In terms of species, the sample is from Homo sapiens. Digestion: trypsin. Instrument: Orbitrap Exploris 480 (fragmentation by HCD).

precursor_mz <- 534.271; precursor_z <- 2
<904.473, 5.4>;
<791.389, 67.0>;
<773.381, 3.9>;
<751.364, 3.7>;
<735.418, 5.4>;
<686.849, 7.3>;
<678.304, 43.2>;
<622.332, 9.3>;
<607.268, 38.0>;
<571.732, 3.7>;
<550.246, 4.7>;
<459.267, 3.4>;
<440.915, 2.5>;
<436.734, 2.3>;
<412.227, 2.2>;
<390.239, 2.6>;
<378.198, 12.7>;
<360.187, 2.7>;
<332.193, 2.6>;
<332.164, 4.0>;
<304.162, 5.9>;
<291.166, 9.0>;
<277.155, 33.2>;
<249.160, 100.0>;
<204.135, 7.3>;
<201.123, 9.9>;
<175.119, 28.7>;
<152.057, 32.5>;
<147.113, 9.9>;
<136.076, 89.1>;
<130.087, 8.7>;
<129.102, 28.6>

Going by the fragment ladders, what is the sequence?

Precursor (2+) at m/z 534.271: neutral mass 1066.527 Da.

The y series goes from the C-terminus, and its starting value is water plus a proton (19.018):
y1 147.113: +128.095 = K
y2 204.135: +57.022 = G
y3 291.166: +87.031 = S
y4 378.198: +87.032 = S
y6 550.246: +172.048 = a mass that would fit D + G
y7 607.268: +57.022 = G
y8 678.304: +71.036 = A
y9 791.389: +113.085 = L/I
y10 904.473: +113.084 = L/I
Step from the last y ion to MH+: 163.06 = Y

The b series goes from the N-terminus, and its starting value is a proton (1.007):
b2 277.155: +276.148 = a mass that would fit L/I + Y
b3 390.239: +113.084 = L/I

Putting the steps together: YLLAG[172.048]SSGK. This is not a full sequence. Mass does not tell L from I, so L stands for either.

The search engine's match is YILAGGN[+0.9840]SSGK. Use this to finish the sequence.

172.048 Da is GN[+0.9840], whose residues add up to 172.048.
Calculated mass 1066.529 Da; observed 1066.527 Da.

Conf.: 98%
What each peak is: 129.102 -> y1-H2O | 130.087 -> y1-NH3 | 136.076 -> immonium Y | 147.113 -> y1 | 204.135 -> y2 | 249.160 -> a2 | 277.155 -> b2 | 291.166 -> y3 | 360.187 -> y4-H2O | 378.198 -> y4 | 390.239 -> b3 | 550.246 -> y6 | 607.268 -> y7 | 678.304 -> y8 | 773.381 -> y9-H2O | 791.389 -> y9 | 904.473 -> y10